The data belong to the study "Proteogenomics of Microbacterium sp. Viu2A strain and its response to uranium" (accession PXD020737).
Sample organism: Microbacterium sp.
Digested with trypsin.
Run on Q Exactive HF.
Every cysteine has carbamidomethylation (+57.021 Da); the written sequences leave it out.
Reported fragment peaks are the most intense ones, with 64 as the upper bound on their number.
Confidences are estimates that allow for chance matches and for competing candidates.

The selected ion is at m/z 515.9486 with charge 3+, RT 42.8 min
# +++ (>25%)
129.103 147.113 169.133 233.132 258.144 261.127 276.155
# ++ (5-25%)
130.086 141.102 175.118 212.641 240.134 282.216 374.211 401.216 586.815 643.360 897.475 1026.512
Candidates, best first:
  M[+15.9949]LIAQRPTLTEEK (0.90)
Formula: C66H116N18O22S
Calculated mass: 1544.8232 Da
Backbone bonds with an ion: 4 of 12
Observed mass: 1544.824 Da
Assignments:
147.113  y1
276.155  y2
586.815  y10++
643.360  y11++
261.127  b2
374.211  b3
129.103  y1-H2O
130.086  y1-NH3
258.144  y2-H2O
233.132  a2